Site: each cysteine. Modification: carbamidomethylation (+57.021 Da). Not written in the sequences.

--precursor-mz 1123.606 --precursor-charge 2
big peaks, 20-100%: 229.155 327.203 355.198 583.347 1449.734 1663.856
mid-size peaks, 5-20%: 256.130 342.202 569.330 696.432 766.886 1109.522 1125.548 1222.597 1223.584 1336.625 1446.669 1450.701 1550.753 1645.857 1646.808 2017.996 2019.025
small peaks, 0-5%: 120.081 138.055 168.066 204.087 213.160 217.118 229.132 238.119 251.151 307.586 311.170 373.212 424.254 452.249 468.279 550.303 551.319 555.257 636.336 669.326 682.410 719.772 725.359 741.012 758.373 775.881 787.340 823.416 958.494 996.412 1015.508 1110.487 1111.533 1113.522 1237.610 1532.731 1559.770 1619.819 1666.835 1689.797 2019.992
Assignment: HLEGISDEDIINITLPTGVPI
P(correct): 99%
Modified residues: none; Elemental formula: C100H164N24O34; Intensity explained: 68%; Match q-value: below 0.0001; Protein: Bisphosphoglycerate mutase (BPGM, P07738); Residues: 198-218; Neutral mass: 2245.197 Da
Explained peaks: y2 (229.155) | internal-PTGV (355.198) | y6 (583.347) | b15 (1663.856) | b13 (1449.734) | b10 (1109.522) | b14-H2O^2 (766.886) | b11 (1222.597) | b15-H2O (1645.857) | b15-NH3 (1646.808) | b14 (1550.753) | internal-PTG (256.130) | b12 (1336.625) | y7 (696.432) | internal-DII (342.202) | b13^2 (725.359) | y5-H2O (468.279) | b15-H2O^2 (823.416) | b10^2 (555.257) | internal-PTG-H2O (238.119) | b14-H2O (1532.731) | b14^2 (775.881) | internal-PTGVP (452.249) | b5 (550.303) | b9 (996.412) | b2 (251.151)

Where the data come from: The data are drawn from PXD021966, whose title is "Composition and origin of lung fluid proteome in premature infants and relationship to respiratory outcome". Source species: Homo sapiens. Global proteomics of tracheal aspirate and plasma from intubated extremely premature infants with lung injury, to find the composition and origin of lung fluid proteins and candidate biomarkers of later respiratory outcome. This deposit contains tracheal aspirate and plasma runs from different infants. The sample: material: tracheal aspirate; clinical group: intubated premature infant with lung injury. The proteins underwent trypsin digestion. For these measurements the instrument was Q Exactive and fragmentation was done by HCD.